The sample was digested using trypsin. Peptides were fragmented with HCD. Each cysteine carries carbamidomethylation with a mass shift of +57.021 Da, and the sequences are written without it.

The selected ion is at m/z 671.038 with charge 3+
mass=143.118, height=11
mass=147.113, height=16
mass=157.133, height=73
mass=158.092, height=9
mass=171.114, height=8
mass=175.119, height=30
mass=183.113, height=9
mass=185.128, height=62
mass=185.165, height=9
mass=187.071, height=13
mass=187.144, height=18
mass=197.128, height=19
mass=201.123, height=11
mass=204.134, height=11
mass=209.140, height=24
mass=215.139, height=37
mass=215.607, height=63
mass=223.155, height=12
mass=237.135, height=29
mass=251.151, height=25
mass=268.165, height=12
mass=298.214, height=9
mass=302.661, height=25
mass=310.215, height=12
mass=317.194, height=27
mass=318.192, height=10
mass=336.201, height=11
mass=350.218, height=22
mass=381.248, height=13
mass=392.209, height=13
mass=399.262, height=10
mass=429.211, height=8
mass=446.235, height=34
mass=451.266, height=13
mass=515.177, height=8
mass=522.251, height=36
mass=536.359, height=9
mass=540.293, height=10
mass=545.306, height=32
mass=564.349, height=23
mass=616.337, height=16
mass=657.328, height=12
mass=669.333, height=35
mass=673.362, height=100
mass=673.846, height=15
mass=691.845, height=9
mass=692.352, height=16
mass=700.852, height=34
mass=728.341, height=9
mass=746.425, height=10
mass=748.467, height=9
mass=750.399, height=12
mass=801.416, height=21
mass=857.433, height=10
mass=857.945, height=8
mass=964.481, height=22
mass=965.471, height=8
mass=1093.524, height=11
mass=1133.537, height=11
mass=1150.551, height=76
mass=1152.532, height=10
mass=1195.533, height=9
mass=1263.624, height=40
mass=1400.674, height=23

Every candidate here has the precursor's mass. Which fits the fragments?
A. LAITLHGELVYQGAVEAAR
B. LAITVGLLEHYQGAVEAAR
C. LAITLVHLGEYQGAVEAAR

C.

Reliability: 99%
Matched peaks: 143.118 internal LG-CO | 157.133 a2 | 158.092 y1-NH3 | 171.114 internal LG | 175.119 y1 | 185.128 b2 | 187.071 internal GE | 187.144 internal IT-CO | 197.128 internal IT-H2O | 209.140 internal VH-CO | 215.139 internal IT | 223.155 internal HL-CO | 237.135 internal VH | 251.151 internal HL | 298.214 b3 | 317.194 y3 | 350.218 internal LVH | 381.248 b4-H2O | 392.209 y8-H2O²⁺ | 399.262 b4 | 429.211 y4-NH3 | 446.235 y4 | 451.266 internal TLVH | 545.306 y5 | 616.337 y6 | 673.362 y7 | 691.845 y13-H2O²⁺ | 700.852 y13²⁺ | 748.467 b7 | 750.399 y14²⁺ | 801.416 y8 | 857.433 y16²⁺ | 964.481 y9 | 1093.524 y10 | 1133.537 y11-NH3 | 1150.551 y11 | 1263.624 y12 | 1400.674 y13